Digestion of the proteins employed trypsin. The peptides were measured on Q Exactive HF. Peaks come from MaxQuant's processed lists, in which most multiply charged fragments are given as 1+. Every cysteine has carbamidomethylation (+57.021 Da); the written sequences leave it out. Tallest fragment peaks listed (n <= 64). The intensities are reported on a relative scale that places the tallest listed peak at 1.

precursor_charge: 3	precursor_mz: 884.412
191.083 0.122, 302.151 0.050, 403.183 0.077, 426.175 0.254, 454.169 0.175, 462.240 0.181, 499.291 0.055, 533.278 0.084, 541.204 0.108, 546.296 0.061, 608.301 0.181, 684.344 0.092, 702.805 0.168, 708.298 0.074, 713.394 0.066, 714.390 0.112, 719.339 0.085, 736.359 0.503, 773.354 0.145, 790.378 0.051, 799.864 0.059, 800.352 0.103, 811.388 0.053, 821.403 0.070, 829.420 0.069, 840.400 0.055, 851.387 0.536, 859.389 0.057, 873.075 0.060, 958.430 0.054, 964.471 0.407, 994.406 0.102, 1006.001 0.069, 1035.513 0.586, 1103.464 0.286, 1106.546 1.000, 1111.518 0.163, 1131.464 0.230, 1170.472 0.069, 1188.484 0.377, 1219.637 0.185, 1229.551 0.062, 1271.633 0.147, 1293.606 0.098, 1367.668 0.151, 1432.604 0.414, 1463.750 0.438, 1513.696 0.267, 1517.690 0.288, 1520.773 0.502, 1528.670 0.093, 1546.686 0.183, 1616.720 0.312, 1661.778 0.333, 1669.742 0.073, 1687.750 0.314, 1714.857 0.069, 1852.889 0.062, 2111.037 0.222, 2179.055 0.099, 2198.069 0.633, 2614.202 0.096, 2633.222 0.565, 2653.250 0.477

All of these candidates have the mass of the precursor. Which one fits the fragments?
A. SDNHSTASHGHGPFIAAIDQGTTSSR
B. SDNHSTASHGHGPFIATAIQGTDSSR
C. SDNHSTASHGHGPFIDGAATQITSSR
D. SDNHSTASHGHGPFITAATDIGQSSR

A, namely SDNHSTASHGHGPFIAAIDQGTTSSR. How many b and y ions does each candidate match? 23 for A, 18 for B, 15 for C and 16 for D.

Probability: 99%
Fragment ions:
- internal GPF, 302.151
- a4, 426.175
- b4, 454.169
- b5, 541.204
- y6, 608.301
- b14-17^2, 708.298
- y7-17, 719.339
- y7, 736.359
- b15^2, 773.354
- b16-18^2, 799.864
- b16-17^2, 800.352
- y16^2, 829.420
- y8, 851.387
- b19^2, 958.430
- y9, 964.471
- b10, 994.406
- y10, 1035.513
- a11, 1103.464
- y11, 1106.546
- b11, 1131.464
- b12-18, 1170.472
- b12, 1188.484
- y12, 1219.637
- b14, 1432.604
- y14, 1463.750
- y15, 1520.773
- b15-17, 1528.670
- b16, 1616.720
- b17-18, 1669.742
- b17, 1687.750
- y17, 1714.857
- y21, 2111.037
- y22, 2198.069